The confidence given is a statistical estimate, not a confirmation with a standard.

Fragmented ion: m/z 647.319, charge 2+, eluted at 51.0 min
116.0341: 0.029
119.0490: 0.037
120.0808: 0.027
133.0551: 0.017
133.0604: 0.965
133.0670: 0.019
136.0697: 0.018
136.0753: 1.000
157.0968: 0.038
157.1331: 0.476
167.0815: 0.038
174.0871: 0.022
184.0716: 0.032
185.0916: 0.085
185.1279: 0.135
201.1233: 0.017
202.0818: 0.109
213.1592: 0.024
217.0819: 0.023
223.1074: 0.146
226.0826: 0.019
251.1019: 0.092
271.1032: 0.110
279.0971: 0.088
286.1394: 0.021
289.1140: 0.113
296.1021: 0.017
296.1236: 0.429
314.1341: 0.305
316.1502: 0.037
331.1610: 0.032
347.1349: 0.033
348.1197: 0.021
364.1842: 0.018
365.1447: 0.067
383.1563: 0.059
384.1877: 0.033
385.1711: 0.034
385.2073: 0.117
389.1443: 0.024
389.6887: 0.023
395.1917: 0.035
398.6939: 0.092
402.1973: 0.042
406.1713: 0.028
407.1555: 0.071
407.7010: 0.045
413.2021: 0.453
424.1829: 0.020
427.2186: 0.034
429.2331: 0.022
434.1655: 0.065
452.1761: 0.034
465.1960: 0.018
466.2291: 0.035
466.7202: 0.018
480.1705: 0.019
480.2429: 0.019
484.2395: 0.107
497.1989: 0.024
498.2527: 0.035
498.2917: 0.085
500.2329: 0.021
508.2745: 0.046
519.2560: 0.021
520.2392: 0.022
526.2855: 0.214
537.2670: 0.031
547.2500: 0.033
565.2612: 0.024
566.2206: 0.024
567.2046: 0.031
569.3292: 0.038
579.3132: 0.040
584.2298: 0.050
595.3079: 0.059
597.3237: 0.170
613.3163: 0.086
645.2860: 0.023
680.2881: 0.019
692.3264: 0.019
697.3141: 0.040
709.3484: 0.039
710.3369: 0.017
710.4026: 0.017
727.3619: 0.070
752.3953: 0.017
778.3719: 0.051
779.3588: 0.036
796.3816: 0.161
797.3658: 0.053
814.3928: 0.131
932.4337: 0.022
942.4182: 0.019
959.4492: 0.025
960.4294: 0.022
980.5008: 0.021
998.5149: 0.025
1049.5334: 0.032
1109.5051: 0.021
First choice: AIPSEVLSNSYN
Assignment confidence: 99%
Molecular formula: C56H88N14O21
Calculated monoisotopic mass: 1292.6248 Da
Measured neutral mass: 1292.623 Da
Cleavage: one end was not made by the enzyme
Ion assignments: 136.0753 [Y immonium], 133.0604 [y1], 157.1331 [a2], 413.2021 [PSEV internal], 296.1236 [y2], 314.1341 [PSE internal], 526.2855 [PSEVL internal], 597.3237 [b6], 796.3816 [y7], 223.1074 [SY-CO internal], 185.1279 [b2], 289.1140 [SNS internal], 271.1032 [SNS-H2O internal], 202.0818 [SN internal], 251.1019 [SY internal], 279.0971 [y2-NH3], 613.3163 [PSEVLS internal], 185.0916 [PS internal], 365.1447 [y3-H2O], 383.1563 [y3], 778.3719 [y7-H2O], 584.2298 [y5], 402.1973 [LSNS internal], 697.3141 [y6], 579.3132 [b6-H2O], 167.0815 [PS-H2O internal], 157.0968 [PS-CO internal], 569.3292 [a6], 316.1502 [SEV internal], 779.3588 [y7-NH3], 498.2527 [b5], 452.1761 [SNSY internal], 427.2186 [IPSE internal], 184.0716 [SN-H2O internal], 567.2046 [y5-NH3], 116.0341 [y1-NH3], 998.5149 [b10], 566.2206 [y5-H2O], 213.1592 [VL internal], 497.1989 [y4], 217.0819 [SE internal], 174.0871 [SN-CO internal], 429.2331 [SEVL internal], 980.5008 [b10-H2O], 1109.5051 [y10], 480.1705 [y4-NH3], 680.2881 [y6-NH3], 480.2429 [b5-H2O], 201.1233 [LS internal], 710.4026 [b7]

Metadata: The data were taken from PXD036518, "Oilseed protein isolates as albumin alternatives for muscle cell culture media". Sample details: organism: Glycine max; material: soybean protein isolate; extract: alkaline extraction, acid precipitation, soluble at pH 7.2, ultrafiltration 3 kDa. Digestion of the proteins employed trypsin. The measurements used Orbitrap Exploris 480 as the mass spectrometer and HCD for fragmentation.